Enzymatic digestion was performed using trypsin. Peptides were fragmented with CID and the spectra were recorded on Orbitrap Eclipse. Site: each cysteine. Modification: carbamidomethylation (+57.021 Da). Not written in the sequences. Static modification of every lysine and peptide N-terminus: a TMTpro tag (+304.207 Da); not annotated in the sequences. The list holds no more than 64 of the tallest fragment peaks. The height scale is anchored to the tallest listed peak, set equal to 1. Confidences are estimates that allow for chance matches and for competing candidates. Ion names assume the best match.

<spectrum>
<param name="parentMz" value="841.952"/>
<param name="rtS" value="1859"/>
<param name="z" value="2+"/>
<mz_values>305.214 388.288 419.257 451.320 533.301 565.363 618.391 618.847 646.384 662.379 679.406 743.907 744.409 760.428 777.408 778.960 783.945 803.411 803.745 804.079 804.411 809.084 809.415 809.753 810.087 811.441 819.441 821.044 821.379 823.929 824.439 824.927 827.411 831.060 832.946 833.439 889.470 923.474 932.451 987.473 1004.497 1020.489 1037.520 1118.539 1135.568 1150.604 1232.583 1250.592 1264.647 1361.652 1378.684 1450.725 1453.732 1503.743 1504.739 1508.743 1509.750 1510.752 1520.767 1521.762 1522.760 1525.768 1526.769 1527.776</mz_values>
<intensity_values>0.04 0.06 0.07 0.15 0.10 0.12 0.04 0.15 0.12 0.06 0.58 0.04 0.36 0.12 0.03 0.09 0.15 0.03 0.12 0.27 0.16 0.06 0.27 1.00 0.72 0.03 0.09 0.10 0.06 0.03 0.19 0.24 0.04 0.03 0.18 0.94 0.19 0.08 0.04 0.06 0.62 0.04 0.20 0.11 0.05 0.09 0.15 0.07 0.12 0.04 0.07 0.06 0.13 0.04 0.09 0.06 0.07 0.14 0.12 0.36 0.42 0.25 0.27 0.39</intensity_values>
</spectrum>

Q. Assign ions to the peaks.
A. 451.320: y1, 565.363: y2, 679.406: y3, 923.474: y5, 1037.520: y6, 1150.604: y7, 1264.647: y8, 419.257: b1, 533.301: b2, 646.384: b3, 760.428: b4, 889.470: b5, 1004.497: b6, 1118.539: b7, 1232.583: b8, 662.379: y3-17, 777.408: y4-17, 1020.489: y6-17, 987.473: b6-17, 618.391: a3, 832.946: precursor-18^2+, 833.439: precursor-17^2+, 305.214: tag ion

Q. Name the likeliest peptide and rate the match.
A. NNLNEDNNK
Probability correct: 99%

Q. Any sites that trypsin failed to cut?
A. None were missed.

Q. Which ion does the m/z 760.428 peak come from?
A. The signal at m/z 760.428 corresponds to b4, namely the first 4 residues (NNLN), charge 1+.

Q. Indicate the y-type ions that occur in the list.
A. y1, y2, y3, y5, y6, y7 and y8.

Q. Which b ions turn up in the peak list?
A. b1, b2, b3, b4, b5, b6, b7 and b8.